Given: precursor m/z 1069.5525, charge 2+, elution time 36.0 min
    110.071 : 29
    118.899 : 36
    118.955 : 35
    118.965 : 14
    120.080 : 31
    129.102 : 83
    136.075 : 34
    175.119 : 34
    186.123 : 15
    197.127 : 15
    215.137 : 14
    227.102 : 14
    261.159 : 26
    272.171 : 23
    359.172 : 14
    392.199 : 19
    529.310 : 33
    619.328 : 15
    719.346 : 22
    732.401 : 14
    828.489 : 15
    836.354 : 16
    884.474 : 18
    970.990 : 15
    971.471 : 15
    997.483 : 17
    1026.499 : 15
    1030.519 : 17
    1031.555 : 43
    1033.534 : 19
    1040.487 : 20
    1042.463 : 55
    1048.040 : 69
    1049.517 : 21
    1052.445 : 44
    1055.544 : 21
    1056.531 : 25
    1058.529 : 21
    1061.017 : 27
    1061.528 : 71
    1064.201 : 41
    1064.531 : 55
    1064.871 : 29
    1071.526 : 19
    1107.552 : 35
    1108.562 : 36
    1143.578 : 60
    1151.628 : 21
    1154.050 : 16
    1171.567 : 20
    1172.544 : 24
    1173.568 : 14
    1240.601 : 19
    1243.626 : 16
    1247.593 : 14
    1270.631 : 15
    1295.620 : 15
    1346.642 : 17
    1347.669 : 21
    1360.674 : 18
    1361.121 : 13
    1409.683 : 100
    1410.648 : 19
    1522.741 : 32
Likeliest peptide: TIFREFTPDYLPESPIGR
Certainty: 0.90
Modified residues: none; Calculated monoisotopic mass: 2137.0844 Da; Mass error: +2.8 ppm; Share of listed intensity explained: 19%; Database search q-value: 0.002; Source protein: oxoglutarate dehydrogenase (succinyl-transferring) (Amuc_1693, B2UM67); Residues: 260-277; Measured neutral mass: 2137.090 Da
Matched peaks: 120.080 F immonium | 136.075 Y immonium | 175.119 y1 | 197.127 b2-H2O | 215.137 b2 | 529.310 y5 | 1031.555 y9 | 1061.017 precursor-NH3²⁺ | 1107.552 b9 | 1108.562 b9 isotope | 1243.626 y11 | 1270.631 b10

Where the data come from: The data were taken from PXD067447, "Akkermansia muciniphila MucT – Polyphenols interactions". The sample comes from Akkermansia muciniphila ATCC BAA-835. Proteins were cut into peptides with trypsin. The mass spectrometer used was Orbitrap Exploris 480, with HCD as the fragmentation method.